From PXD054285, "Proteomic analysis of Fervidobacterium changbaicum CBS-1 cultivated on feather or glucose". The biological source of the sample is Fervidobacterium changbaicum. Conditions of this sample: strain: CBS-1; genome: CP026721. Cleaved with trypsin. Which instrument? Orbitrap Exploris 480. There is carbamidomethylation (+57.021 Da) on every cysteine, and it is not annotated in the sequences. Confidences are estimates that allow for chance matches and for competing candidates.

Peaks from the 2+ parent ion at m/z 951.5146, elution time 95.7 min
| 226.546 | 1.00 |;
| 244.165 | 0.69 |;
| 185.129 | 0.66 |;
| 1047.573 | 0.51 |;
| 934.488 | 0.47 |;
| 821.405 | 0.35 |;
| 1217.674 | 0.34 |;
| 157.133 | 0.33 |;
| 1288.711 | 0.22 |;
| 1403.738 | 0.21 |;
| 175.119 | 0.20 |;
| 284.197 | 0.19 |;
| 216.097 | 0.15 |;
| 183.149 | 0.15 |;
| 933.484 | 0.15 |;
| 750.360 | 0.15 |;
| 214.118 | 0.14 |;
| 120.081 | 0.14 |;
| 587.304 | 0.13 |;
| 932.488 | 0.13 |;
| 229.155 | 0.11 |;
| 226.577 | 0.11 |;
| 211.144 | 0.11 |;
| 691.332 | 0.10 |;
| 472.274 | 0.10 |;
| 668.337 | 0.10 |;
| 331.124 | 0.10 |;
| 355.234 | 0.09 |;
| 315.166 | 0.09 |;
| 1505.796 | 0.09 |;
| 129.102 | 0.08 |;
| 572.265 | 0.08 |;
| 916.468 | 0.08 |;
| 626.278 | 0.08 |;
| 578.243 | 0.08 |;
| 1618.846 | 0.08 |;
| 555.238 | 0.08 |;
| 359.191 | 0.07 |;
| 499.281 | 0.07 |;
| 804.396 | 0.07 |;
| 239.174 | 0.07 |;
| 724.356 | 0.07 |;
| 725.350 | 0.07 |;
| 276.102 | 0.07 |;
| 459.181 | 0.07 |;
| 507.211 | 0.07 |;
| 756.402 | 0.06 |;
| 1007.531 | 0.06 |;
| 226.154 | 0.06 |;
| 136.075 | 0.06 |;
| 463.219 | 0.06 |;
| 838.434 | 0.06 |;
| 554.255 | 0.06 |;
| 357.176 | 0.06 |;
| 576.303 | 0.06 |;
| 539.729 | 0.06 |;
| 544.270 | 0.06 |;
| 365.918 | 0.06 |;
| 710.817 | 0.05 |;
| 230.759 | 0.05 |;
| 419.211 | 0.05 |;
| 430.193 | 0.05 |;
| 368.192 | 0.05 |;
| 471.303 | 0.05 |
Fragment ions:
244.165,y2 +PK
359.191,y3 +D
472.274,y4 +L
587.304,y5 +D
750.360,y6 +Y
821.405,y7 +A
934.488,y8 +I
1047.573,y9 +I
1217.674,y11 +GI
1288.711,y12 +A
1403.738,y13 +D
1618.846,y15 +NT
185.129,b2 +AL
284.197,b3 +V
499.281,b5 +NT
129.102,y1-18
226.154,y2-18
916.468,y8-18
724.356,b8-18
725.350,b8-17
838.434,b9-17
157.133,a2
214.118,internal VN
216.097,internal NT
315.166,internal VNT
331.124,internal NTD
355.234,internal AGII
357.176,internal DAGI
430.193,internal VNTD
463.219,internal IAYD
507.211,internal YDLD
136.075,imm Y
Suggested sequence: ALVNTDAGIIIAYDLDPK (prob. 0.70); else ALVNTDAGLIIAYDLDPK (prob. 0.25)
Neutral mass: 1901.015 Da